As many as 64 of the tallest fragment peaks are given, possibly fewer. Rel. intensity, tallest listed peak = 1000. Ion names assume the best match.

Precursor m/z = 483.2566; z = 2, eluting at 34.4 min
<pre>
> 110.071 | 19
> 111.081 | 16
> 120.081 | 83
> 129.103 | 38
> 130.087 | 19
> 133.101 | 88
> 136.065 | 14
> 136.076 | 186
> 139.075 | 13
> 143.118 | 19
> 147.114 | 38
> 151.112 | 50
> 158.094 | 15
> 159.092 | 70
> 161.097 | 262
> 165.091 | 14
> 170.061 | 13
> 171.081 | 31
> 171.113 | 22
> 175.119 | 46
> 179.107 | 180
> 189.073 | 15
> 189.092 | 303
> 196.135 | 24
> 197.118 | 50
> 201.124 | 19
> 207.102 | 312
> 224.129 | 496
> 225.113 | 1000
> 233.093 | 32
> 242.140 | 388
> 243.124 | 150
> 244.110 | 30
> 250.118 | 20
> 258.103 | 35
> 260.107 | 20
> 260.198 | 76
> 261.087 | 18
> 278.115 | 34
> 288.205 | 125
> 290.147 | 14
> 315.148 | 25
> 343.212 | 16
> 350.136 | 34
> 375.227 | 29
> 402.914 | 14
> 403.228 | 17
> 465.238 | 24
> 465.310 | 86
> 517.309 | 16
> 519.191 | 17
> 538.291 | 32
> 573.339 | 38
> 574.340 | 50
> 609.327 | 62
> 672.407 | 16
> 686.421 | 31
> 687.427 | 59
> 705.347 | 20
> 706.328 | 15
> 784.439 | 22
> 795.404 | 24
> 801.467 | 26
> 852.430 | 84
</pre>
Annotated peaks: y1+ 147.114 | y2+ 260.198 | y3+ 375.227 | y4+ 538.291 | y5+ 609.327 | y6+ 795.404 | y7+ 852.430 | b2+ 171.113 | b6+ 706.328 | y1-H2O+ 129.103 | y1-NH3+ 130.087 | a2+ 143.118 | immonium Y 136.076 | immonium W 159.092
Peptide call: IGWAYDLK
Posterior probability: 0.80
Other possibilities: LGWAYDLK, probability 0.10
These differ only by I and L, which have the same mass.
Observed mass: 964.499 Da

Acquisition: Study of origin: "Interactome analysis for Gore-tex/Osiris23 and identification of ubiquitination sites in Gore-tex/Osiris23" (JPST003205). The sample was obtained from Drosophila melanogaster. The study asks how the ER protein Gore-tex/Osiris23 (Gox) drives nanopore formation in Drosophila olfactory hair cuticle through ER-phagy and endocytosis. Affinity purification mass spectrometry of tagged Gox expressed in S2 cells was used to find interacting proteins, and a PTM analysis mapped Gox ubiquitination sites. The sample: strain: Schneider 2 (S2) cells; material: cultured cells; medium: Sf-900II serum-free medium. Peptides were generated by digestion with trypsin.